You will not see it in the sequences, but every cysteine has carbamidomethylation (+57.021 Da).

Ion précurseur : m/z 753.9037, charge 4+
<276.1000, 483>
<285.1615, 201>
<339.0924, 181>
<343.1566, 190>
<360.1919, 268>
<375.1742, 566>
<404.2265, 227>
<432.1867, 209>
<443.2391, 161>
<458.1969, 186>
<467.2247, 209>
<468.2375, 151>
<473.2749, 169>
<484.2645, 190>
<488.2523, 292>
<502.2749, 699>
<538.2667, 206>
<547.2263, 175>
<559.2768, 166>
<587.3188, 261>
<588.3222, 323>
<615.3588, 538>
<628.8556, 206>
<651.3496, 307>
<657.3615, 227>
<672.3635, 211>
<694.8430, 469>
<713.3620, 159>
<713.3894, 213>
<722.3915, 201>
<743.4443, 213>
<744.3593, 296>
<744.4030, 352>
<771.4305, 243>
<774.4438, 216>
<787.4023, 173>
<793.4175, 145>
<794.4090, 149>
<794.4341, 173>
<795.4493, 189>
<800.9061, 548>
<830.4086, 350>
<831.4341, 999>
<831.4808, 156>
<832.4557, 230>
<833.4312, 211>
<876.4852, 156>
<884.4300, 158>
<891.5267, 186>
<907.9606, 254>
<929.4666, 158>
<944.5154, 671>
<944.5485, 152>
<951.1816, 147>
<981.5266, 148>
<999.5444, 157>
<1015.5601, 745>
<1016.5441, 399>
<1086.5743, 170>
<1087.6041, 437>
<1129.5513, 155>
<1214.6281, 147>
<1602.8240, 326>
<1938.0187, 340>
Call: TIMGAVGEAVSKIDDLVGGLAALSELHAFK
Probability: 90%
Chemical formula: C134H222N34O42S
Calculated monoisotopic mass: 3011.6002 Da
Error: -4.8 ppm
Backbone bonds with an ion: 13 of 29
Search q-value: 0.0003
Observed mass: 3011.586 Da
Order taken from the database: T1-A9, S11-D15, G19-L20, H27-K30
Ion assignments: 467.2247 is internal SELH; 484.2645 is y(4)-H2O; 502.2749 is y(4); 615.3588 is y(5); 628.8556 is y(12)²⁺; 657.3615 is y(13)²⁺; 744.3593 is b(15)²⁺; 744.4030 is y(6); 800.9061 is b(16)²⁺; 830.4086 is b(9); 831.4341 is y(7); 929.4666 is b(10); 944.5154 is y(8); 999.5444 is b(21)²⁺; 1015.5601 is y(9); 1086.5743 is y(10)

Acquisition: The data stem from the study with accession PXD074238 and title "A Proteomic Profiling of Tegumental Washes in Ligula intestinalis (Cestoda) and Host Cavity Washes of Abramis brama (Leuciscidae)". The sample: extract: PBS wash with protease inhibitors. Digestion of the proteins employed trypsin. MS/MS acquired on timsTOF Pro.